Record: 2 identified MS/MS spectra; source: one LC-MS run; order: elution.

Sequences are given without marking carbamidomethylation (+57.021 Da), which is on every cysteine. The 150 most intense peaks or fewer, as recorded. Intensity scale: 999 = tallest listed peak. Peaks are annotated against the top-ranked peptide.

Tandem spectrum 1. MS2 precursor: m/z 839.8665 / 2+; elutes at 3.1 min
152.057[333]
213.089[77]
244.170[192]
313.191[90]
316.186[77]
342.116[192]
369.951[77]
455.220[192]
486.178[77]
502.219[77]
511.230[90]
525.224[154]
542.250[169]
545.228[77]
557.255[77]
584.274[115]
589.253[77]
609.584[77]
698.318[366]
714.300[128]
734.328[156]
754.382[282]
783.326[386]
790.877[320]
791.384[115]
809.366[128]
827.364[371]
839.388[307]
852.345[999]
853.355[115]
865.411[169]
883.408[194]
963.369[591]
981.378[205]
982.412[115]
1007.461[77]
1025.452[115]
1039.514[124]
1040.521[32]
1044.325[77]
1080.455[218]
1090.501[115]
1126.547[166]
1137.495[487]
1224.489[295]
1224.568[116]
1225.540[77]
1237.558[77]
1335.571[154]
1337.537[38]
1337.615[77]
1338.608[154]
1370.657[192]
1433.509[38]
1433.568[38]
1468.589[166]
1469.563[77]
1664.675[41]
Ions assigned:
- y2 +PK, 244.17
- y7, 852.35
- y8 +E, 981.38
- y9 +V, 1080.46
- y10 +G, 1137.50
- y13 +DES, 1468.59
- y14²⁺ +P, 783.33
- b4, 455.22
- b5 +S, 542.25
- b8 +GVE, 827.36
- y3-H3PO4, 313.19
- y7-H3PO4, 754.38
- y8-H3PO4, 883.41
- y8-H2O, 963.37
- y10-H3PO4, 1039.51
- y11-H3PO4, 1126.55
- y12-H2O, 1335.57
- y14-H3PO4²⁺, 734.33
- b8-H2O, 809.37
- b10-H2O, 1007.46
- b13-H3PO4, 1337.62
- precursor-H3PO4²⁺, 790.88
- internal-PD, 213.09
- precursor-H3PO4²⁺ M+1, 791.38
- y7 M+1, 853.36
- y10-H3PO4 M+1, 1040.52
ID: LPDESGVEPTENS[Phospho]PK
Probability: 95%

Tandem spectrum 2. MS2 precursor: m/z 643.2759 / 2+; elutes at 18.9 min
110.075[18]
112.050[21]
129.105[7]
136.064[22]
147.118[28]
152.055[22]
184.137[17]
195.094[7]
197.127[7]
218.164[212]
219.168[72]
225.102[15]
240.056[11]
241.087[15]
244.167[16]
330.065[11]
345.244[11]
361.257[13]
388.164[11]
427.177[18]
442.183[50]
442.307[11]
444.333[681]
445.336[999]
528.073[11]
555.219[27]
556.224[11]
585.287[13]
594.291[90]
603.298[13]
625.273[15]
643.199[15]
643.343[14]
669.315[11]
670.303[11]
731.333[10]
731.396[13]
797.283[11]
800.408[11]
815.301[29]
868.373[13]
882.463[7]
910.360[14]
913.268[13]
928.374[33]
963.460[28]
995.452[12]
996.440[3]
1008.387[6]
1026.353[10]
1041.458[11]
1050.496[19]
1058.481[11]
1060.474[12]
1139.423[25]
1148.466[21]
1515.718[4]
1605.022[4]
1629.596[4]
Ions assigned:
- y6, 731.40
- y9 +SYS[Phospho], 1148.47
- b2 +HS, 225.10
- b3 +Y, 388.16
- b7, 913.27
- b8 +L, 1026.35
- b9 +L, 1139.42
- y7-H3PO4, 800.41
- y8-H3PO4, 963.46
- y9-H3PO4, 1050.50
- b7-H3PO4, 815.30
- b8-H3PO4, 928.37
- b9-H3PO4, 1041.46
- precursor-H3PO4²⁺, 594.29
ID: HSYS[Phospho]ENDLLK
Probability: 90%

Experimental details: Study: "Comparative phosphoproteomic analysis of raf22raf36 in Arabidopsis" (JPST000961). The sample originates from Arabidopsis thaliana. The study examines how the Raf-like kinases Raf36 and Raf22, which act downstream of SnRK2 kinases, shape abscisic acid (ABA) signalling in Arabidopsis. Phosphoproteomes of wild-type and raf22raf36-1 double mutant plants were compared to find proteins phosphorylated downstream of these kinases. The peptides result from digestion with trypsin. MS/MS acquired on TripleTOF 5600.